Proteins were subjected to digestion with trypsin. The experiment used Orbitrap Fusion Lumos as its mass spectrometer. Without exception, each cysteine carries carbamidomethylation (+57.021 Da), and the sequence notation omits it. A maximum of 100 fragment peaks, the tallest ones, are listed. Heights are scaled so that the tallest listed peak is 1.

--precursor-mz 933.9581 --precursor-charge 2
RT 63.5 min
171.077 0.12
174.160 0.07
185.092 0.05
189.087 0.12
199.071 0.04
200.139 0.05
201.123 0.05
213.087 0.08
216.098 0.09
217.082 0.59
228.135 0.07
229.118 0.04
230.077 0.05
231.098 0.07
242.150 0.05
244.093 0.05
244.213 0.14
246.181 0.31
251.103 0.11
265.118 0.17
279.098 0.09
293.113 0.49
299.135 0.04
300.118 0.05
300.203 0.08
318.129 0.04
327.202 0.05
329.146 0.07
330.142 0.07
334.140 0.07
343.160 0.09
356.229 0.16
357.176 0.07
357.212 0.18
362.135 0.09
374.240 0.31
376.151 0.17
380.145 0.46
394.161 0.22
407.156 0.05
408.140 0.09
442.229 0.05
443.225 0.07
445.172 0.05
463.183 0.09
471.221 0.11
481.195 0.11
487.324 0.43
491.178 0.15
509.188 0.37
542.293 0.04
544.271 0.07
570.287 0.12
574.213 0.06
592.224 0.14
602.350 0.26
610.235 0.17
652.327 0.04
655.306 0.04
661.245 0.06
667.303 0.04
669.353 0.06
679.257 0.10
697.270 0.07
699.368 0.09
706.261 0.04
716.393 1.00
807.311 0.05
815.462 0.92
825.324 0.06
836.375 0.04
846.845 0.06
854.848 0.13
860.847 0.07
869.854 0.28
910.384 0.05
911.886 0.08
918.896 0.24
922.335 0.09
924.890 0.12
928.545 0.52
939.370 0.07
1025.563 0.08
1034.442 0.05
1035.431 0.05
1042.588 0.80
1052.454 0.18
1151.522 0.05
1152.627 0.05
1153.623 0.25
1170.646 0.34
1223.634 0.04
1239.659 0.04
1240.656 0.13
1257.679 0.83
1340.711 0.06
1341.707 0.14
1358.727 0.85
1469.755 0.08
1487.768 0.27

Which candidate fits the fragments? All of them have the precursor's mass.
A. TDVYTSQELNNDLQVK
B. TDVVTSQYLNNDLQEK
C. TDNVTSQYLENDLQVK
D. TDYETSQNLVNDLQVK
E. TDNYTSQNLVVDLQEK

Answer: D (TDYETSQNLVNDLQVK). Totals of matched b and y ions: 8 for A, 1 for B, 7 for C, 21 for D and 1 for E.

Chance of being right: 0.99
Explained peaks:
189.087: a2
199.071: b2-H2O
200.139: internal NL-CO
201.123: internal DL-CO
213.087: internal ET-H2O
216.098: internal SQ
217.082: b2
228.135: internal NL
229.118: internal DL
230.077: internal ND
231.098: internal ET
242.150: internal LQ
246.181: y2
251.103: internal DY-CO
265.118: internal YE-CO
279.098: internal DY
293.113: internal YE
300.118: internal ETS-H2O
318.129: internal ETS
327.202: internal NLV
329.146: internal VND
330.142: internal SQN
343.160: internal NDL
356.229: y3-H2O
357.176: internal DLQ
357.212: y3-NH3
362.135: b3-H2O
374.240: y3
376.151: internal YET-H2O
380.145: b3
394.161: internal YET
408.140: internal DYE
442.229: internal LVND
443.225: internal SQNL
471.221: internal NDLQ
481.195: a4
487.324: y4
491.178: b4-H2O
509.188: b4
592.224: b5-H2O
602.350: y5
610.235: b5
679.257: b6-H2O
697.270: b6
699.368: y6-NH3
716.393: y6
807.311: b7-H2O
815.462: y7
825.324: b7
922.335: b8-NH3
928.545: y8
939.370: b8
1025.563: y9-NH3
1034.442: b9-H2O
1035.431: b9-NH3
1042.588: y9
1052.454: b9
1151.522: b10
1152.627: y10-H2O
1153.623: y10-NH3
1170.646: y10
1239.659: y11-H2O
1240.656: y11-NH3
1257.679: y11
1340.711: y12-H2O
1341.707: y12-NH3
1358.727: y12
1469.755: y13-H2O
1487.768: y13